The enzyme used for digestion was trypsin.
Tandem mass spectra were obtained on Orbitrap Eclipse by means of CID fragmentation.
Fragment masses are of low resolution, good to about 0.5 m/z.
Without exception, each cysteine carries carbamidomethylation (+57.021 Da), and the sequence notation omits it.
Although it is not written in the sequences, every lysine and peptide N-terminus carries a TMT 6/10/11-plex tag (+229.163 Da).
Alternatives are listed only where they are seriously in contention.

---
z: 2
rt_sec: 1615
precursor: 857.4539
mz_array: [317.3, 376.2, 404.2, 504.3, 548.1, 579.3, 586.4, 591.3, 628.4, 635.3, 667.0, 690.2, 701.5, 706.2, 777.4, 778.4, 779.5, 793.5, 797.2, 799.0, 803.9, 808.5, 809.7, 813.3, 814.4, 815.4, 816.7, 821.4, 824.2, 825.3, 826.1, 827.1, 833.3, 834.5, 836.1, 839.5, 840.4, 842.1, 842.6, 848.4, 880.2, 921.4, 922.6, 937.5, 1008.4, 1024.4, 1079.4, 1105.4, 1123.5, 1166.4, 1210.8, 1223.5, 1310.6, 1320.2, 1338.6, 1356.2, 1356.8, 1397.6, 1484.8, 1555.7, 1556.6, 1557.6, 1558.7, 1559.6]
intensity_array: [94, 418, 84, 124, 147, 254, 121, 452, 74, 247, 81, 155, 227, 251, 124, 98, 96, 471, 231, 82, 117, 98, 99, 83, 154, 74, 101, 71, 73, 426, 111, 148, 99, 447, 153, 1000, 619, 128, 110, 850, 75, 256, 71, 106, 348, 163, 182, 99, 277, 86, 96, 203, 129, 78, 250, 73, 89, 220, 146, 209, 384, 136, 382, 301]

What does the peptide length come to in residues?
Length: 14 residues.

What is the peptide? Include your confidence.
SSSGSASSGSVSQK - very strong

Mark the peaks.
- 504.3: y2
- 591.3: y3
- 690.2: y4
- 777.4: y5
- 834.5: y6
- 921.4: y7
- 1008.4: y8
- 1079.4: y9
- 1166.4: y10
- 1223.5: y11
- 1310.6: y12
- 1397.6: y13
- 317.3: b1
- 404.2: b2
- 548.1: b4
- 635.3: b5
- 706.2: b6
- 793.5: b7
- 880.2: b8
- 937.5: b9
- 1024.4: b10
- 1123.5: b11
- 1338.6: b13
- 1105.4: b11-H2O
- 376.2: y1 or a2
- 848.4: precursor-H2O++